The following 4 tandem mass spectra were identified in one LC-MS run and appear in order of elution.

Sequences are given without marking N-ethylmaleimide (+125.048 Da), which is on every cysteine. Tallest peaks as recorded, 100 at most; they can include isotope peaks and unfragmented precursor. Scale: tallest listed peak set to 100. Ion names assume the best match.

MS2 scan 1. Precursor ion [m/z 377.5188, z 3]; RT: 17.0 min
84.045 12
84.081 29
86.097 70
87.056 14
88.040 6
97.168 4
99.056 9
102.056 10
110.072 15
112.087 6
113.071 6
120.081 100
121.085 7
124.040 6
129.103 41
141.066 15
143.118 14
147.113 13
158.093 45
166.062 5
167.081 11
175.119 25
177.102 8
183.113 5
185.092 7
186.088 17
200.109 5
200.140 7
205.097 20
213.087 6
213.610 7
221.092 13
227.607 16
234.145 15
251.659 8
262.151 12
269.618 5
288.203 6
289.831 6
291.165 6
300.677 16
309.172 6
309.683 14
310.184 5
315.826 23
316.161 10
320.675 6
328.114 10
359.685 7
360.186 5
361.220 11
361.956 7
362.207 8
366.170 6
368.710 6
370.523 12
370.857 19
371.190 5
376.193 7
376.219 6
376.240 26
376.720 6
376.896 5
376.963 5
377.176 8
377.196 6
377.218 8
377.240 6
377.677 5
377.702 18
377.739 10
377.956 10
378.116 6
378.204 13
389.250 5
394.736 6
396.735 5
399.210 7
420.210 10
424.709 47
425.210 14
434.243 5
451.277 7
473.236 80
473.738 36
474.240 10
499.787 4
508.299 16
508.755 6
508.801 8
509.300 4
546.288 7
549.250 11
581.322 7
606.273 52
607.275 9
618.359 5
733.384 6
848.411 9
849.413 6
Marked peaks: 175.119: y1 +R, 262.151: y2 +S, 361.220: y3 +V, 618.359: y5 +EK, 309.683: y5++, 733.384: y6 +D, 848.411: y7 +D, 424.709: y7++, 473.236: y8++ +P, 315.826: y8+++, 508.755: y9++ +A, 186.088: b2 +NA, 300.677: y5-H2O++, 87.056: a1, 158.093: a2, 328.114: int(PDD), 84.045: imm E-H2O, 84.081: imm K-NH3, 88.040: imm D, 102.056: imm E, 112.087: imm R-NH3, 310.184: y5++ iso1, 316.161: y8+++ iso1, 425.210: y7++ iso1, 473.738: y8++ iso1, 474.240: y8++ iso2, 849.413: y7 iso1
Suggested sequence: NAPDDEKVSR
Est. probability: 99%
Formula: C45H75N15O19
Explained intensity: 36%
Source protein: Short stop, isoform H (shot, A1Z9J3)

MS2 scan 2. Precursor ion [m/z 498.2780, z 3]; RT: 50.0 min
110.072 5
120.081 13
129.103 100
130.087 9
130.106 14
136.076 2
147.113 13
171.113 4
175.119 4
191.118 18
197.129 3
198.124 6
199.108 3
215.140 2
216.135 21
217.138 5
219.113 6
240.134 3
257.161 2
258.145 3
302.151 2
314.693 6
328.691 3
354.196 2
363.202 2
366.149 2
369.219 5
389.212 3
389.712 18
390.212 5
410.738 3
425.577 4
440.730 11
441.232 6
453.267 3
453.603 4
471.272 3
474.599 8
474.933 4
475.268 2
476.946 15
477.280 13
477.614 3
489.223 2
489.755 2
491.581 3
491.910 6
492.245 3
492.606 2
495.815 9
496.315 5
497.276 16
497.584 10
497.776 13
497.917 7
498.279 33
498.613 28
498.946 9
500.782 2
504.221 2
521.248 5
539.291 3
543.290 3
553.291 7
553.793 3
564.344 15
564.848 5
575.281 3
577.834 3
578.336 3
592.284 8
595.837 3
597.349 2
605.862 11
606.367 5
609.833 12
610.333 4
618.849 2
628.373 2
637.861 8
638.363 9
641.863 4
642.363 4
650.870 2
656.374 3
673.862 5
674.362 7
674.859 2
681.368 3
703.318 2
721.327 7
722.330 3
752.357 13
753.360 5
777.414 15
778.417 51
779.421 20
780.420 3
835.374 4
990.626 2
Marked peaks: 147.113: y1 +K, 990.626: y8, 495.815: y8++, 564.344: y9++ +H, 637.861: y10++ +M(+15.99), 425.577: y10+++, 474.599: y11+++ +F, 219.113: b2 +AF, 366.149: b3 +M(+15.99), 553.291: b9++, 609.833: b10++ +L, 673.862: b11++ +Q, 129.103: y1-H2O, 130.087: y1-NH3, 257.161: y2-H2O, 258.145: y2-NH3, 605.862: y10-CH4SO++, 302.151: b3-CH4SO, 721.327: b6-H2O, 191.118: a2, 476.946: parent-CH4SO+++, 492.606: parent-NH3+++, 498.279: parent+++, 110.072: imm H, 120.081: imm F, 130.106: y1-H2O iso1, 474.933: y11+++ iso1, 475.268: y11+++ iso2, 477.280: parent-CH4SO+++ iso1, 477.614: parent-CH4SO+++ iso2, 496.315: y8++ iso1, 498.613: parent+++ iso1, 498.946: parent+++ iso2, 553.793: b9++ iso1, 564.848: y9++ iso1, 606.367: y10-CH4SO++ iso1, 610.333: b10++ iso1, 638.363: y10++ iso1, 674.362: b11++ iso1, 674.859: b11++ iso2, 722.330: b6-H2O iso1
Suggested sequence: AFM(+15.99)HHVRPILQK
Est. probability: 99%
Formula: C68H109N21O15S
Explained intensity: 54%

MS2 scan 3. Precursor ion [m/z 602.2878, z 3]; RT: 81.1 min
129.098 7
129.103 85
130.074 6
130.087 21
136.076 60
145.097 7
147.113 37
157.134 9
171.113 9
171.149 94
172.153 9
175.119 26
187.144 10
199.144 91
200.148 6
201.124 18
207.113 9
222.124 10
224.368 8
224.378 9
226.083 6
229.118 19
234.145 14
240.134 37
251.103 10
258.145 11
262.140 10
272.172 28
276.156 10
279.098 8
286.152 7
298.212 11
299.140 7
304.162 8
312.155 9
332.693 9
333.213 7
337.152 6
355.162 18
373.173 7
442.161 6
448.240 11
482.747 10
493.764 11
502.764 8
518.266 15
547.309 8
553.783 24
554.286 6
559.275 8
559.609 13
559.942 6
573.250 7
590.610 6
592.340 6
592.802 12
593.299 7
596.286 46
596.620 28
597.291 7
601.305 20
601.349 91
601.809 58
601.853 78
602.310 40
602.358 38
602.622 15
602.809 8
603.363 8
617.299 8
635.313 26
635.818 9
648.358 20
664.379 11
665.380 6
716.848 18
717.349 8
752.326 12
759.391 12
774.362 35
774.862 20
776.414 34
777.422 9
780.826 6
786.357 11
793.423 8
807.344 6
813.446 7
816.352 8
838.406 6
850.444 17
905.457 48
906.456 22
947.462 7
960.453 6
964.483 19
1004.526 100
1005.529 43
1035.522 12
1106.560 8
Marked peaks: 147.113: y1 +K, 262.140: y2 +D, 664.379: y5 +FRV, 332.693: y5++, 793.423: y6 +E, 850.444: y7 +G, 964.483: y8 +N, 482.747: y8++, 1035.522: y9 +A, 518.266: y9++, 1106.560: y10 +A, 553.783: y10++, 635.313: y11++ +Y, 716.848: y12++ +Y, 774.362: y13++ +D, 838.406: y14++ +K, 559.275: y14+++, 258.145: b2 +EK, 373.173: b3 +D, 129.103: y1-H2O, 130.087: y1-NH3, 947.462: y8-NH3, 240.134: b2-H2O, 355.162: b3-H2O, 752.326: b6-H2O, 596.286: parent-H2O+++, 442.161: int(DYY), 136.076: imm Y, 554.286: y10++ iso1, 559.609: y14+++ iso1, 559.942: y14+++ iso2, 596.620: parent-H2O+++ iso1, 635.818: y11++ iso1, 665.380: y5 iso1, 717.349: y12++ iso1, 774.862: y13++ iso1
Suggested sequence: EKDYYAANGEFRVDK
Est. probability: 99%
Formula: C80H117N21O27
Explained intensity: 35%

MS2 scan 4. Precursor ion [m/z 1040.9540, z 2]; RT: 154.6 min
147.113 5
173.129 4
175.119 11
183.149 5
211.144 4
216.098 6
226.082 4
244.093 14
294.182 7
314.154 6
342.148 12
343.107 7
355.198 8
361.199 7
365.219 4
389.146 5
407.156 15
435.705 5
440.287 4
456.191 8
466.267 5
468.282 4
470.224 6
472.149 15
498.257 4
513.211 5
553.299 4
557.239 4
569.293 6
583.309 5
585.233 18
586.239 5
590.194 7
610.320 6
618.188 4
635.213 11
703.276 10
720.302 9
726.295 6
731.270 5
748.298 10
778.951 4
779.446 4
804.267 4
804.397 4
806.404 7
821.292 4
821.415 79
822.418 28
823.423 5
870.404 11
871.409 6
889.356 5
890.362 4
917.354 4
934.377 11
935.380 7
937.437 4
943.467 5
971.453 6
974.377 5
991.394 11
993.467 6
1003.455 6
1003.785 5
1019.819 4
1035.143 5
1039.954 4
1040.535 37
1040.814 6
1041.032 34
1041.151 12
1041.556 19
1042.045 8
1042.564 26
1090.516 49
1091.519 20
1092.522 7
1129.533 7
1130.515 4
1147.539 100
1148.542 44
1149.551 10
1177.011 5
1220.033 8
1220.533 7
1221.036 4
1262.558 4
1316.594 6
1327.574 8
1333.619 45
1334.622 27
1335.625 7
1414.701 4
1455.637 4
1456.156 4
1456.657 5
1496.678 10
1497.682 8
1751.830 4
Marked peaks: 147.113: y1 +K, 294.182: y2 +F, 365.219: y3 +A, 466.267: y4 +T, 553.299: y5 +S, 610.320: y6 +G, 821.415: y8 +PN, 993.467: y10 +GD, 1090.516: y11 +P, 1147.539: y12 +G, 1333.619: y13 +W, 1496.678: y14 +Y, 342.148: b2 +LC, 456.191: b3 +N, 585.233: b4 +E, 748.298: b5 +Y, 934.377: b6 +W, 991.394: b7 +G, 1129.533: y12-H2O, 1130.515: y12-NH3, 1316.594: y13-NH3, 731.270: b5-NH3, 917.354: b6-NH3, 974.377: b7-NH3, 314.154: a2, 557.239: a4, 720.302: a5, 216.098: int(NE-CO), 226.082: int(NE-H2O), 244.093: int(NE), 343.107: int(CN), 389.146: int(NEY-H2O), 407.156: int(NEY), 472.149: int(CNE), 635.213: int(CNEY), 586.239: b4 iso1, 822.418: y8 iso1, 823.423: y8 iso2, 935.380: b6 iso1, 1091.519: y11 iso1, 1092.522: y11 iso2, 1148.542: y12 iso1, 1149.551: y12 iso2, 1334.622: y13 iso1, 1335.625: y13 iso2, 1497.682: y14 iso1
Suggested sequence: LCNEYWGPGDPNGSTAFK
Est. probability: 99%
Formula: C93H129N23O30S
Explained intensity: 64%
Source protein: Nuclear pore complex protein Nup205 (Nup205, Q8IQV9)

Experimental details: The sample derives from Drosophila melanogaster. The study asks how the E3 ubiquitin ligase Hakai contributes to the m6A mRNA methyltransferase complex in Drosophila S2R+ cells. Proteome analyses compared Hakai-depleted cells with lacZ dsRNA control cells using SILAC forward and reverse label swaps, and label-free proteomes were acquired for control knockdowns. Conditions of this sample: strain: S2R+; material: cells; genotype: control knockdown (lacZ dsRNA). Protease for the digest: trypsin. Instrument: Q Exactive Plus, HCD.